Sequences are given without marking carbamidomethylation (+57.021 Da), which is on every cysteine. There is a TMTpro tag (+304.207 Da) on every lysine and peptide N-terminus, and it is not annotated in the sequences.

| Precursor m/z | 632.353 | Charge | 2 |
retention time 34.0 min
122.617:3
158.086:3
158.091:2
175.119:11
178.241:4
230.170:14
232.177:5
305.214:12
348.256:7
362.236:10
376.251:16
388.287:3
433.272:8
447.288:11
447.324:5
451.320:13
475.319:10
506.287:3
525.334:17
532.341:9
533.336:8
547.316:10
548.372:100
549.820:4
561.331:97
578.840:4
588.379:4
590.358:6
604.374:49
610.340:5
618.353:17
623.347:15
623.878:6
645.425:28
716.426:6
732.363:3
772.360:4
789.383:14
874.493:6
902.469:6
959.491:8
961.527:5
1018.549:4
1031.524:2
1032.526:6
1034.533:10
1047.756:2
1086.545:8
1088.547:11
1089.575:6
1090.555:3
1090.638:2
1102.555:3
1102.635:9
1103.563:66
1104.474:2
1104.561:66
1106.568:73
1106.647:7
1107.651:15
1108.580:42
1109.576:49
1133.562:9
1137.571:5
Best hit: GLGPSGTSGAR
Posterior probability: 0.90
Close rivals: none found
Mods: only the fixed ones; Chemical formula: C46[13C]7H91N15[15N]2O18; Theoretical neutral mass: 1262.6904 Da; Explained intensity: 13%; Bond coverage: 8 of 10; Taxon: Homo sapiens; Observed mass: 1262.691 Da; Order not fixed by the main ion series: P4-S5, G6-T7
Matched peaks: 175.119 -> y1 +R | 732.363 -> y8 | 789.383 -> y9 +G | 902.469 -> y10 +L | 362.236 -> b1 +G | 475.319 -> b2 +L | 532.341 -> b3 +G | 716.426 -> b5 +PS | 874.493 -> b7 +GT | 961.527 -> b8 +S | 1018.549 -> b9 +G | 1089.575 -> b10 +A | 158.091 -> y1-NH3 | 772.360 -> y9-NH3 | 447.324 -> a2 | 623.347 -> precursor-H2O²⁺ | 305.214 -> tag ion

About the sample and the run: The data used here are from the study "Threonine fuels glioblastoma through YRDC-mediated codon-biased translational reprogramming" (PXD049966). The sample was prepared from Homo sapiens. Cell pellets lysed in NP-40 buffer with protease and phosphatase inhibitors; 50 µg protein trypsin-digested, TMTpro labelled, fractionated, and analysed on an Orbitrap Fusion Lumos with MS2 acquisition. Sample details: strain: GSC456; material: glioblastoma stem cells; health: glioblastoma; fraction: 04. Digestion protease: trypsin. Measured on Orbitrap Fusion Lumos (HCD).